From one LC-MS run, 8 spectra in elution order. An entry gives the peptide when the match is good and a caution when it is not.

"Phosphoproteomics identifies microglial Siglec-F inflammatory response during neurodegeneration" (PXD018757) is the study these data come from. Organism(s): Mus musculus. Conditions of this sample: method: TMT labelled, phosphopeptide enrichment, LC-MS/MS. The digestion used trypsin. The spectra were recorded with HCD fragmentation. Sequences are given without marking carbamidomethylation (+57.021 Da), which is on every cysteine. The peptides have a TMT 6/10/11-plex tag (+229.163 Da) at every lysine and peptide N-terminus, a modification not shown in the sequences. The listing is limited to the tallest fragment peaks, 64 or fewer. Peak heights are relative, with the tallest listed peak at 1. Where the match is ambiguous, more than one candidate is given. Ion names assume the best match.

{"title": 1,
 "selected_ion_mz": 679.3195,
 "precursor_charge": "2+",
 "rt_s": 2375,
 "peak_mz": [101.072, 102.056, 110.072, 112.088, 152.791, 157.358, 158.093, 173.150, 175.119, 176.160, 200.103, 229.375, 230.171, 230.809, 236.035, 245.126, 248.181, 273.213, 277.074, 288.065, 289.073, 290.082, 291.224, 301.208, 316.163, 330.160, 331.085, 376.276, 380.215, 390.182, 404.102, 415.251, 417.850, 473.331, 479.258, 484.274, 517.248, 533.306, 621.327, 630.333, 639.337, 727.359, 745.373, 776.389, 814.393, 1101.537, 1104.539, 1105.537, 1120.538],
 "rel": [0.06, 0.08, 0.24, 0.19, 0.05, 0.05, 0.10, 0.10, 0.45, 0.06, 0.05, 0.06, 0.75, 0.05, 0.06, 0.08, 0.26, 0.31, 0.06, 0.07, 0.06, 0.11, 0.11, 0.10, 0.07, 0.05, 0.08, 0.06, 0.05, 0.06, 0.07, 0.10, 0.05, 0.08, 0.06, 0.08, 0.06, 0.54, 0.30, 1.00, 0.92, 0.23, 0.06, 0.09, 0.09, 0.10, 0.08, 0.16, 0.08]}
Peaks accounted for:
- y1, 175.119
- y5, 533.306
- y7, 776.389
- b1, 301.208
- b2, 415.251
- y1-NH3, 158.093
- y2-NH3, 245.126
- y3-NH3, 316.163
- b3-H3PO4, 484.274
- b5-H3PO4, 727.359
- b6-H3PO4, 814.393
- a1, 273.213
- precursor-H3PO4^2, 630.333
- Imm-Q, 101.072
- Imm-R-NH3, 112.088
- whole tag, 230.171
Call: ANS[+79.9663]QDSLASR
Estimated confidence: near certain
Mods: phosphorylation on S3
Precursor mass error: +0.5 ppm

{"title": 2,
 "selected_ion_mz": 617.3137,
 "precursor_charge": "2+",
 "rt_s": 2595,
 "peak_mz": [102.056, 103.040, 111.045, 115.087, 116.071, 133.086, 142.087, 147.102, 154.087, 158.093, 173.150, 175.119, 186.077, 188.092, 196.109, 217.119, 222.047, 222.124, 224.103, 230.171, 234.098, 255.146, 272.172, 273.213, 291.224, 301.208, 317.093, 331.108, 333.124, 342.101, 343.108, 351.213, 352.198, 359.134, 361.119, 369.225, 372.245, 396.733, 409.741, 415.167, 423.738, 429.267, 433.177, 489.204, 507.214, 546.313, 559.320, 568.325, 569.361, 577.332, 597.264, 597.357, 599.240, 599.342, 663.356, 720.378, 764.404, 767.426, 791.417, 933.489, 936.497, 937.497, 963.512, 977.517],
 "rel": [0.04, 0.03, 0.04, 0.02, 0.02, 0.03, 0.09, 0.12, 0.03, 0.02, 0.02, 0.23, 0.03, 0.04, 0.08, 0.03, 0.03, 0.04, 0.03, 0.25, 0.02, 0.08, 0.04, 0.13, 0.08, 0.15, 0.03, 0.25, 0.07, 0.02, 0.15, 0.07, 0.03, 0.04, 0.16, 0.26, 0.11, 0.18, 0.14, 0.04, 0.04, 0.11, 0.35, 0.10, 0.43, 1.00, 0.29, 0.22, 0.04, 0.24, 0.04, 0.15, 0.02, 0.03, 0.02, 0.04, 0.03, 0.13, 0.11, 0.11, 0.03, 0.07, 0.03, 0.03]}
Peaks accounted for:
- y1, 175.119
- y2, 272.172
- y3, 369.225
- b1, 301.208
- b2, 372.245
- b3, 429.267
- b5, 597.357
- y1-NH3, 158.093
- y2-NH3, 255.146
- y3-H2O, 351.213
- y3-NH3, 352.198
- y8-H3PO4, 764.404
- b7-H3PO4, 767.426
- a1, 273.213
- a5, 569.361
- precursor-H3PO4^2, 568.325
- whole tag, 230.171
Call: AAGPATS[+79.9663]PPR
Estimated confidence: very likely
Mods: phosphorylation on S7
Precursor mass error: +0.9 ppm

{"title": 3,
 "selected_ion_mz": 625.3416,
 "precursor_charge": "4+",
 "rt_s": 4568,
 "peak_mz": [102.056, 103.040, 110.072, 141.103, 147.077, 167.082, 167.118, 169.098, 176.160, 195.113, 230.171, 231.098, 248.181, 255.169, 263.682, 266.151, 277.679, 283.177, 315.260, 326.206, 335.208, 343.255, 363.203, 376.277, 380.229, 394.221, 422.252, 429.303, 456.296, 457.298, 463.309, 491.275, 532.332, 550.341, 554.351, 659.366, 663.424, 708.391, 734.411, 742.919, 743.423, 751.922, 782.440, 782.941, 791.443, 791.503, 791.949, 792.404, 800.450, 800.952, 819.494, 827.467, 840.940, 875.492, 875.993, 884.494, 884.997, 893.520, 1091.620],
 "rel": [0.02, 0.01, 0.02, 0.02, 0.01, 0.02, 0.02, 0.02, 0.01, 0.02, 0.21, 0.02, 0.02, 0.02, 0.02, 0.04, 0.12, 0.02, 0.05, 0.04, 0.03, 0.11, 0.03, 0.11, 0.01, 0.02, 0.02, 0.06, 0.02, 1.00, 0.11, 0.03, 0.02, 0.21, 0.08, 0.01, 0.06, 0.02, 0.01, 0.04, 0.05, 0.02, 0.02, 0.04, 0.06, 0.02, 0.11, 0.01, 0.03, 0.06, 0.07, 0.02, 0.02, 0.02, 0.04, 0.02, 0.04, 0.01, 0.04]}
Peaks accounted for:
- y1, 376.277
- y2, 463.309
- y3, 550.341
- y4, 663.424
- y6, 893.520
- y8, 1091.620
- b1, 343.255
- b2, 457.298
- b3, 554.351
- b6, 819.494
- y3-H2O, 532.332
- y12-H3PO4^2, 742.919
- y13-H3PO4^2, 791.443
- a1, 315.260
- a2, 429.303
- a6, 791.503
- internal-PA-CO, 141.103
- internal-PP-CO, 167.118
- internal-PA, 169.098
- internal-PP, 195.113
- internal-TE, 231.098
- internal-PPA, 266.151
- internal-PPPA, 363.203
- internal-PPAR, 422.252
- Imm-E, 102.056
- whole tag, 230.171
- y12-H3PO4^2 isotope, 743.423
- y13-H3PO4^2 isotope, 791.949
Call: LNPPPAPPARS[+79.9663]PTTELSSK
Estimated confidence: very likely
Mods: phosphorylation on S11
Precursor mass error: +1.0 ppm

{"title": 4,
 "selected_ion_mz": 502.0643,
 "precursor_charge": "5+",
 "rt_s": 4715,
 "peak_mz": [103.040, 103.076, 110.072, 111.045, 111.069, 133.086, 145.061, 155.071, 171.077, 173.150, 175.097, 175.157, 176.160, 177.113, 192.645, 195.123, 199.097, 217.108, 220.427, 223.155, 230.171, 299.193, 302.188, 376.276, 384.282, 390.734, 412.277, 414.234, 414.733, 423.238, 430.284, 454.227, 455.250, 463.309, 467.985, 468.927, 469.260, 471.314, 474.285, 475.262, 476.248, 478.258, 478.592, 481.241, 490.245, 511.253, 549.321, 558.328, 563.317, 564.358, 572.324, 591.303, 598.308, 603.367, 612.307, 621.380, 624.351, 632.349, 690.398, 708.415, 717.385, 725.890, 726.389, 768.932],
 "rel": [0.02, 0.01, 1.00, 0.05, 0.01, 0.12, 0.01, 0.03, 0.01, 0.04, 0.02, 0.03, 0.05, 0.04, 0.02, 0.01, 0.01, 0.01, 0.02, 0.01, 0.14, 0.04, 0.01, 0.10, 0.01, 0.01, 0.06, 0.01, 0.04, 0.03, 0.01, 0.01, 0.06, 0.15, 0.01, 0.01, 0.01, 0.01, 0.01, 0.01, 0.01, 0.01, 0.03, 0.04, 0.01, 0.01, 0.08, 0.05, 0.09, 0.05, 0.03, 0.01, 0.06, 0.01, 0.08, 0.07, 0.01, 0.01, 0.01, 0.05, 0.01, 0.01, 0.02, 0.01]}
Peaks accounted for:
- y1, 376.276
- y2, 463.309
- y3, 564.358
- y4, 621.380
- y5, 708.415
- y6^2, 423.238
- b6^2, 490.245
- b8^2, 612.307
- b9^3, 454.227
- y2-H2O^2, 223.155
- y4-H2O, 603.367
- y4-H2O^2, 302.188
- y5-H2O, 690.398
- y6-H2O^2, 414.234
- b2-H3PO4, 412.277
- b4-H3PO4, 624.351
- b5-H3PO4^2, 390.734
- b6-H2O^2, 481.241
- b8-H3PO4^2, 563.317
- b11-H3PO4^2, 725.890
- internal-SG, 145.061
- Imm-H, 110.072
- whole tag, 230.171
Call: S[+79.9663]LPDRTPFHTSLHSGTSK
Estimated confidence: very likely
Runners-up: SLPDRT[+79.9663]PFHTSLHSGTSK [long shot]
The site of the modification is ambiguous.
Mods: phosphorylation on S1
Precursor mass error: +2.7 ppm

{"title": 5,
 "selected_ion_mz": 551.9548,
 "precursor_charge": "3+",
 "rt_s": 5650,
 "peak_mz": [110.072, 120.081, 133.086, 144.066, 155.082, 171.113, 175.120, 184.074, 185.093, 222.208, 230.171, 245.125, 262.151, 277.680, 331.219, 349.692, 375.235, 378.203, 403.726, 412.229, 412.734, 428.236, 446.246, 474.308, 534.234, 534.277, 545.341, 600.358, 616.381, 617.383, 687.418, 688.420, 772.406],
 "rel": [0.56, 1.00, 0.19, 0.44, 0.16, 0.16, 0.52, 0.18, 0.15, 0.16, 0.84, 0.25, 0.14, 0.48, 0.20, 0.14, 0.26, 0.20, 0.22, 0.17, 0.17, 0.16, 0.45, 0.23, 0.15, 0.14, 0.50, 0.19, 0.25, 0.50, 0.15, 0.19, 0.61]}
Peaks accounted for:
- y1, 175.120
- y2, 262.151
- y3, 375.235
- y4, 474.308
- y5, 545.341
- y6, 616.381
- y7, 687.418
- b1, 331.219
- y2-NH3, 245.125
- y9-NH3^2, 412.734
- b4-H3PO4, 600.358
- b6-H3PO4, 772.406
- whole tag, 230.171
Call: TSS[+79.9663]LDGPAAAVLSR
Estimated confidence: toss-up
Runners-up: TS[+79.9663]SLDGPAAAVLSR [toss-up]
The site of the modification is ambiguous.

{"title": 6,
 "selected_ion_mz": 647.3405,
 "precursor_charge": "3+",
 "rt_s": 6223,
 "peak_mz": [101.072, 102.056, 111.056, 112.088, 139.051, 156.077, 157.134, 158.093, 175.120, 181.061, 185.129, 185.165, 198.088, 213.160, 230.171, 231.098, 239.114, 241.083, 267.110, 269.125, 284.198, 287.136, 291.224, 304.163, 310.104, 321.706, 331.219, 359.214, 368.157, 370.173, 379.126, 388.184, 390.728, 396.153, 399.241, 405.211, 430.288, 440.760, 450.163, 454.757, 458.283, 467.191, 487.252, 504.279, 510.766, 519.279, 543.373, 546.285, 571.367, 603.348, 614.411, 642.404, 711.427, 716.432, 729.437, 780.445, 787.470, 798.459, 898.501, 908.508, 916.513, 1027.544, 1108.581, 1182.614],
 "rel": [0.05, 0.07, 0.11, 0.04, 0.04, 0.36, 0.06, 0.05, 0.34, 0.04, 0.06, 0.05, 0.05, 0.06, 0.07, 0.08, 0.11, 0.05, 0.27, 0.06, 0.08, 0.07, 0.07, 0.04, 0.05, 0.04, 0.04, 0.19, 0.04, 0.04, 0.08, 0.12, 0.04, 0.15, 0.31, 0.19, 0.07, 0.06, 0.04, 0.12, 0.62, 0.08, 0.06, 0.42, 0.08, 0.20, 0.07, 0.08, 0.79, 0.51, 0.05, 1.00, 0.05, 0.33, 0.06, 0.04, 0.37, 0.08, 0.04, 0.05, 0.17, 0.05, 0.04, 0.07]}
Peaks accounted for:
- y1, 175.120
- y2, 304.163
- y3, 405.211
- y4, 504.279
- y5, 603.348
- y6, 716.432
- y7, 787.470
- y8, 916.513
- b1, 359.214
- b2, 458.283
- b3, 571.367
- b4, 642.404
- b5, 729.437
- y1-NH3, 158.093
- y2-NH3, 287.136
- y3-NH3, 388.184
- y4-NH3, 487.252
- y8-H2O, 898.501
- y9-NH3, 1027.544
- b5-H2O, 711.427
- b6-H3PO4, 798.459
- a1, 331.219
- a2, 430.288
- a3, 543.373
- a4, 614.411
- internal-LA-CO, 157.134
- internal-LA, 185.129
- internal-VL-CO, 185.165
- internal-VL, 213.160
- internal-TE, 231.098
- internal-VLA, 284.198
- Imm-Q, 101.072
- Imm-E, 102.056
- Imm-R-NH3, 112.088
- whole tag, 230.171
Call: EVLASS[+79.9663]QEALVVTER
Estimated confidence: very likely
Mods: phosphorylation on S6
Precursor mass error: +6.7 ppm

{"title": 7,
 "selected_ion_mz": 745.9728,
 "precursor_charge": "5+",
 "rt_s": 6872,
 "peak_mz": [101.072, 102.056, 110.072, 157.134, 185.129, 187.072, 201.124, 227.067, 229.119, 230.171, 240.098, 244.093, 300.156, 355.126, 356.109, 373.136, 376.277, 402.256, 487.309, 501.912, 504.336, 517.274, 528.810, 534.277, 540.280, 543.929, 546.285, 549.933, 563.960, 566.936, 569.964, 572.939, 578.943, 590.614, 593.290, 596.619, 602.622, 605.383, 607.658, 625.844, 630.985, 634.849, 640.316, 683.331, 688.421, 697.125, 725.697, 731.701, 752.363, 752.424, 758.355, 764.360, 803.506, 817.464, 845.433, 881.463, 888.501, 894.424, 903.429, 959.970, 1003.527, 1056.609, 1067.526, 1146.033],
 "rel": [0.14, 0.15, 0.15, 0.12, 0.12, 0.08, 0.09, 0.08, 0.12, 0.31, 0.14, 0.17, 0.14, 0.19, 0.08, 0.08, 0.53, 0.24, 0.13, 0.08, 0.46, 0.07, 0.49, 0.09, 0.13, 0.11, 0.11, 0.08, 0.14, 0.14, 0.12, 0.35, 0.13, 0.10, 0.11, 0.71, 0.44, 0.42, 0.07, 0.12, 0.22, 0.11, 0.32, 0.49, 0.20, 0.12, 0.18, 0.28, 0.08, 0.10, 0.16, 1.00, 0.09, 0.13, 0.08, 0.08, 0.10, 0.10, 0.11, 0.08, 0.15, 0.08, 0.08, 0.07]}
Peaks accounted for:
- y1, 376.277
- y2, 504.336
- y3, 605.383
- y4, 752.424
- y5, 881.463
- y7, 1067.526
- b3, 803.506
- b3^2, 402.256
- b9^2, 752.363
- b9^3, 501.912
- b11^3, 549.933
- b12^3, 578.943
- b13^2, 903.429
- b13^3, 602.622
- b14^2, 959.970
- b14^3, 640.316
- b15^3, 683.331
- b17^2, 1146.033
- b17^3, 764.360
- y2-NH3, 487.309
- y4-CH4SO, 688.421
- y5-CH4SO, 817.464
- y6-CH4SO, 888.501
- y7-CH4SO, 1003.527
- b6-H3PO4, 1056.609
- b6-H3PO4^2, 528.810
- b8-H3PO4^2, 634.849
- b13-H2O^2, 894.424
- internal-AI-CO, 157.134
- internal-AI, 185.129
- internal-DA, 187.072
- internal-DL-CO, 201.124
- internal-DL, 229.119
- internal-QD, 244.093
- internal-DLA, 300.156
- internal-EQD-H2O, 355.126
- internal-EQD, 373.136
- Imm-Q, 101.072
- Imm-E, 102.056
- Imm-H, 110.072
- whole tag, 230.171
Call: KSEPSS[+79.9663]PDHGSSAIEQDLAALDAEM[+15.9949]TQK
Estimated confidence: likely
Runners-up: KSEPS[+79.9663]SPDHGSSAIEQDLAALDAEM[+15.9949]TQK [long shot]
The site of the modification is ambiguous.

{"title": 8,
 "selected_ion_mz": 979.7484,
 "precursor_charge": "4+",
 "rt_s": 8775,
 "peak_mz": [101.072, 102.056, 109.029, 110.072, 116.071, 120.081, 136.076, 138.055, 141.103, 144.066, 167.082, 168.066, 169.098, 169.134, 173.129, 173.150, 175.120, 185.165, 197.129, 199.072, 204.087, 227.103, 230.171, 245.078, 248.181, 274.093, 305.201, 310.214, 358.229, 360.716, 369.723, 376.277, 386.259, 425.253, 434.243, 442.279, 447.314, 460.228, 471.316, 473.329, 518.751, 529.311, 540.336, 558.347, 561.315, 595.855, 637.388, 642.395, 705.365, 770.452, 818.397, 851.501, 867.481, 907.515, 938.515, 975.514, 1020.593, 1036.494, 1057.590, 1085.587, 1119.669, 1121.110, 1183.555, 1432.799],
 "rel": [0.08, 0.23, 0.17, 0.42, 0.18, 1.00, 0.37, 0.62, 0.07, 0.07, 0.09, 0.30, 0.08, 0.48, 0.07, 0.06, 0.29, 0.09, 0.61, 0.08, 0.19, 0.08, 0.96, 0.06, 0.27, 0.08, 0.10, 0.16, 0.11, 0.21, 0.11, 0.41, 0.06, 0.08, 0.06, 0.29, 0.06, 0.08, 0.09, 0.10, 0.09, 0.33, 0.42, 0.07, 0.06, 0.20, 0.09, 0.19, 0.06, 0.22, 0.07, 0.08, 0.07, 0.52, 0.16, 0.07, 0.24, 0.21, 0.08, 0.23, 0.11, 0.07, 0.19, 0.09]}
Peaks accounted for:
- y1, 175.120
- y4, 442.279
- y5, 529.311
- y6, 642.395
- y7, 770.452
- y8, 907.515
- y9, 1020.593
- y10, 1119.669
- y13, 1432.799
- b1, 358.229
- b2, 471.316
- b7, 1036.494
- b8, 1183.555
- y4-NH3, 425.253
- b3-H3PO4, 540.336
- b4-H3PO4, 637.388
- b5-H2O, 818.397
- b6-H3PO4, 867.481
- b7-H3PO4, 938.515
- b8-H3PO4, 1085.587
- internal-PV-CO, 169.134
- internal-PV, 197.129
- internal-PVL, 310.214
- Imm-Q, 101.072
- Imm-E, 102.056
- Imm-H, 110.072
- Imm-F, 120.081
- whole tag, 230.171
Call: QLS[+79.9663]PTEAFPVLVGDM[+15.9949]DNSGSLNAQVIHQLSPGLR
Estimated confidence: very likely
Runners-up: QLSPT[+79.9663]EAFPVLVGDM[+15.9949]DNSGSLNAQVIHQLSPGLR [long shot]
The site of the modification is ambiguous.
Mods: phosphorylation on S3 and oxidation on M15
Precursor mass error: +5.2 ppm